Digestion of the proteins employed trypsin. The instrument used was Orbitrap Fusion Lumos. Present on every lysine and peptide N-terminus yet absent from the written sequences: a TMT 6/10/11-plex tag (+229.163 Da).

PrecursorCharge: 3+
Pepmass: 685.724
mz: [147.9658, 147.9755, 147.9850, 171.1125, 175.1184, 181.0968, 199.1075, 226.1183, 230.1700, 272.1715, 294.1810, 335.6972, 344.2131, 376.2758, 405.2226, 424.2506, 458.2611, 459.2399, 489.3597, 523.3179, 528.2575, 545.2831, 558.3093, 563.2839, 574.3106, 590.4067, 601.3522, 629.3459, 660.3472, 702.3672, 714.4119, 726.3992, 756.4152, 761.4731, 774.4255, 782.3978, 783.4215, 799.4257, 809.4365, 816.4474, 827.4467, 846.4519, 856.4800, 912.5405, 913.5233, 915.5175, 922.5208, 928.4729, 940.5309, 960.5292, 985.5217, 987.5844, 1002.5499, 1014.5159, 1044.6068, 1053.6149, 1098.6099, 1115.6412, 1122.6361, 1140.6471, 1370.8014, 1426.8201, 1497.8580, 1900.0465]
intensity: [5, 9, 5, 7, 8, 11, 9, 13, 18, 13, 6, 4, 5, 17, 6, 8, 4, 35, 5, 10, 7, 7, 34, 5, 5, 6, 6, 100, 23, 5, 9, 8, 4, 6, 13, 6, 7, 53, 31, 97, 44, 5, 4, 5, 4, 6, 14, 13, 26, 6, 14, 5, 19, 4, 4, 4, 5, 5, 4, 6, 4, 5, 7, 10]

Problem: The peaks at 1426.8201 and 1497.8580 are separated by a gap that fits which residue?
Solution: Observed 71.0379, residue mass 71.0371, matched to alanine (A).

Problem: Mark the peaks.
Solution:
mz,ion
171.1125,internal VA
175.1184,y1
181.0968,internal PT-H2O
199.1075,internal PT
226.1183,internal PQ
230.1700,tag ion
272.1715,y2
344.2131,b1
458.2611,y7(2+)
459.2399,b2
545.2831,internal PQYR
558.3093,b3
574.3106,y4-NH3
601.3522,a4
629.3459,b4
702.3672,y5-NH3
726.3992,b5
799.4257,y6-NH3
809.4365,b6-H2O
816.4474,y6
827.4467,b6
856.4800,y15(2+)
912.5405,a7
915.5175,y7
922.5208,b7-H2O
940.5309,b7
985.5217,y8-NH3
1002.5499,y8
1053.6149,b8
1098.6099,y9-NH3
1115.6412,y9
1122.6361,b9-H2O
1140.6471,b9
1426.8201,y12
1497.8580,y13

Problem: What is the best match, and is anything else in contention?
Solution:
* NDVAPTLLSVPQYRPR (confidence 0.99)

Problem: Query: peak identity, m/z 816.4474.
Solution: Ion y6 is the peak at m/z 816.4474: the last 6 residues (PQYRPR), charge 1+.